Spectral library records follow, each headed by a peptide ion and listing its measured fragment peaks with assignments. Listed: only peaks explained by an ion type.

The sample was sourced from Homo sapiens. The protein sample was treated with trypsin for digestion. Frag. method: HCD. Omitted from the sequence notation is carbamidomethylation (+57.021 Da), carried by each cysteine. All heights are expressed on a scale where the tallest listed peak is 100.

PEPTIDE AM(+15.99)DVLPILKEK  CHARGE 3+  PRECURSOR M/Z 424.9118
102.055, 8 immonium E
129.102, 85 y1-H2O
130.086, 45 y1-NH3
147.113, 56 y1
155.081, 17 b2-CH4SO
219.080, 22 b2
258.144, 18 y2-H2O
270.107, 8 b3-CH4SO
276.155, 19 y2
324.227, 9 int LPI
328.186, 6 int DVL
334.106, 29 b3
355.233, 6 y6-H2O^2
362.138, 15 int M(+15.99)DV
364.238, 45 y6^2
369.177, 10 b4-CH4SO
386.242, 6 y3-H2O
401.230, 4 y10^3
403.579, 15 p-CH4SO^3
404.250, 32 y3
405.178, 23 a4
420.781, 12 y7^2
433.176, 24 b4
452.322, 10 int PILK
482.260, 39 b5-CH4SO
484.316, 5 int ILKE
517.334, 71 y4
518.267, 7 a5
527.826, 7 y9^2
546.257, 24 b5
630.415, 29 y5
692.396, 5 b7-CH4SO
727.471, 100 y6
840.549, 19 y7
Estimated probability: 99%

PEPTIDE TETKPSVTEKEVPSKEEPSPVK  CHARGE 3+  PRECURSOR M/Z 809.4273
129.102, 59 y1-H2O
130.086, 3 y1-NH3
147.112, 11 y1
185.091, 5 int PS
203.102, 13 a2
212.139, 12 int TK-H2O
227.102, 8 int EP
230.149, 44 int TK
231.097, 27 b2
313.188, 3 int KPS
332.141, 11 b3
343.235, 8 y3
442.232, 8 b4-H2O
457.246, 3 y8^2
527.317, 16 y5
549.296, 25 y10^2
598.825, 12 y11^2
606.807, 9 b11-H2O^2
615.815, 19 b11^2
642.343, 3 int PSVTEK
656.348, 10 b12-H2O^2
665.348, 19 b12^2
743.396, 4 b7
785.395, 3 y7
803.419, 11 p-H2O^3
842.444, 7 y15^2
935.494, 4 y17^2
950.476, 8 b17^2
973.478, 7 b9
975.011, 4 y18-H2O^2
984.018, 100 y18^2
990.507, 3 b18-NH3^2
1000.525, 5 y9
1082.544, 3 b20-NH3^2
1097.583, 60 y10
1196.649, 7 y11
1230.614, 5 b11
1325.677, 4 y12
1329.682, 5 b12
Estimated probability: 99%

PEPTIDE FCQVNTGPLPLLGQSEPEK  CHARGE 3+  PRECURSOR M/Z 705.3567
101.071, 9 immonium Q
102.055, 3 immonium E
120.081, 16 immonium F
127.087, 3 int GP-CO
129.102, 7 y1-H2O
130.086, 5 y1-NH3
133.043, 2 immonium C(cam)
147.113, 11 y1
155.081, 5 int GP
171.112, 2 int LG
183.149, 65 int PL-CO
186.087, 3 int GQ
199.108, 5 int EP-CO
200.139, 2 int QV-CO
211.144, 41 int PL
227.102, 12 int EP
228.134, 2 int QV
256.128, 3 int TGP
258.144, 3 y2-H2O
276.155, 4 y2
280.111, 2 a2
289.096, 6 int CQ
299.171, 3 int LGQ
308.106, 16 b2
324.227, 10 int LPL
342.177, 2 int QVN
355.197, 4 y3-H2O
373.208, 58 y3
388.165, 4 int CQV
436.164, 17 b3
484.238, 7 y4-H2O
502.208, 3 int CQVN
502.250, 6 y4
507.237, 4 a4
509.307, 5 int PLLGQ
535.232, 11 b4
549.294, 34 y10^2
589.282, 15 y5
649.275, 5 b5
700.312, 5 y6-NH3
717.340, 9 y6
750.321, 5 b6
757.336, 3 y7-NH3
774.361, 81 y7
779.345, 3 a7
789.333, 21 b7-H2O
790.317, 26 b7-NH3
807.343, 39 b7
870.416, 3 y8-NH3
887.445, 54 y8
989.482, 4 a9
999.472, 7 b9-H2O
1017.479, 12 b9
1079.569, 6 y10-H2O
1080.554, 3 y10-NH3
1097.582, 100 y10
1210.659, 3 y11
1227.615, 3 b11
1307.712, 4 y12
Estimated probability: 99%